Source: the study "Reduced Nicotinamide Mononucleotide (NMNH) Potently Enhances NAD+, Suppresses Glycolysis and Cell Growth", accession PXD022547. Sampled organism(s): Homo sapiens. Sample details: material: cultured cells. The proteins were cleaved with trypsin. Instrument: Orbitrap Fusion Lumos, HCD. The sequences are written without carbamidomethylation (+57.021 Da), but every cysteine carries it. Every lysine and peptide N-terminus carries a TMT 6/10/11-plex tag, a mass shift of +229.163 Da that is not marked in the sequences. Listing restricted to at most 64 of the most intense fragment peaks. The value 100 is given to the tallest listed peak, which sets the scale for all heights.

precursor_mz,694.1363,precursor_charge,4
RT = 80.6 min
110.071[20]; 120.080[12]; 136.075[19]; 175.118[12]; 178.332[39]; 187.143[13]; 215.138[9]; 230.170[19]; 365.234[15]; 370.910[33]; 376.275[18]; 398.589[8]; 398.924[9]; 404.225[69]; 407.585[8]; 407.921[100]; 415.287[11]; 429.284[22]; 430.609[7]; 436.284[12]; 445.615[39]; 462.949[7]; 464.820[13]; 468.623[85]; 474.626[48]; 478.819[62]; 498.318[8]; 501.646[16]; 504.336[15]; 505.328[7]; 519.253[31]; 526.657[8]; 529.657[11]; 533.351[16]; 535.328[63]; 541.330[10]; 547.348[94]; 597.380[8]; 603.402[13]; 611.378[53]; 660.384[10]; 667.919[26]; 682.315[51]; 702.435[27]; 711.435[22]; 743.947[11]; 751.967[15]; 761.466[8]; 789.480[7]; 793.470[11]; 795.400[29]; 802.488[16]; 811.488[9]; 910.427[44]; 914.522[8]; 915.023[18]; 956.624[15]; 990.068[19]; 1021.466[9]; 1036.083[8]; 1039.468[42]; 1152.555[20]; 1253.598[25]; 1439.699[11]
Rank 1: GKNVVHQLSVTLEDLYN[+0.9840]GATR (high)
PTMs: deamidation on N17
Formula: C116[13C]8H203N31[15N]2O38
Monoisotopic mass: 2772.5176 Da
Error: -0.5 ppm
Cleavages seen: 15 of 20
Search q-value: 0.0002
Neutral mass: 2772.516 Da
Order not fixed by the main ion series: G1-V4, G18-T20
Assigned peaks: y1 +R at 175.12, y4 +GAT at 404.23, y5 +N[+0.9840] at 519.25, y6 +Y at 682.32, y7 +L at 795.40, y8 +D at 910.43, y9 +E at 1039.47, y10 +L at 1152.56, y11 +T at 1253.60, y13 +SV at 1439.70, b4++ at 429.28, b5 +V at 956.62, b5++ at 478.82, b6++ +H at 547.35, b6+++ at 365.23, b7++ +Q at 611.38, b7+++ at 407.92, b8++ +L at 667.92, b8+++ at 445.62, b9++ +S at 711.44, b9+++ at 474.63, b11++ +VT at 811.49, b11+++ at 541.33, b14++ +LED at 990.07, b14+++ at 660.38, y9-H2O at 1021.47, b9-H2O++ at 702.44, b10-H2O++ at 751.97, b11-H2O++ at 802.49, internal-TL-CO at 187.14, internal-TL at 215.14, immonium H at 110.07, immonium Y at 136.08, tag ion at 230.17